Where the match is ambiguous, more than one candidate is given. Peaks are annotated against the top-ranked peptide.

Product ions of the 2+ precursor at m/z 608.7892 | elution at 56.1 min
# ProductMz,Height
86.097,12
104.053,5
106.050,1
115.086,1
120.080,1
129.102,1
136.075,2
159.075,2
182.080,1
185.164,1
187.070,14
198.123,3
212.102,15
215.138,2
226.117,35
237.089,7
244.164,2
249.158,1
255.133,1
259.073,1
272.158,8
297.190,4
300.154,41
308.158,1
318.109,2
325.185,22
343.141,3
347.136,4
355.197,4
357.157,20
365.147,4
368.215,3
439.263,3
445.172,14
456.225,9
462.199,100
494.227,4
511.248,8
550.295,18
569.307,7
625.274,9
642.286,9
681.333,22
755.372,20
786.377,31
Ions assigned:
ion	m/z
y1	106.050
y2	237.089
y3	365.147
y4	462.199
y7	786.377
b2	187.070
b3	300.154
b6	642.286
b7	755.372
y3-H2O	347.136
y4-NH3	445.172
a2	159.075
a3	272.158
int. PQ-CO	198.123
int. PN	212.102
int. PQ	226.117
int. PNI	325.185
int. MPN	343.141
int. PQM	357.157
int. IMPN	456.225
int. PNIPQ	550.295
int. PNIPQM	681.333
imm. L/I	86.097
imm. M	104.053
Rank 1: GEIMPNIPQMS (confidence 0.99)
Molecular formula: C51H85N13O17S2; Cleavages seen: 8 of 10; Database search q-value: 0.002; Source protein: Maltose/maltodextrin-binding periplasmic protein (malE, P0AEX9); Peptide ends: one end was not made by the enzyme; Order not fixed by the main ion series: G1-E2, P5-N6

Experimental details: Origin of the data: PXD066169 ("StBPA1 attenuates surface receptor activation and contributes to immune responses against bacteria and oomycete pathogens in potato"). The origin of the sample is Solanum tuberosum. Enzyme: trypsin. MS/MS acquired on Q Exactive.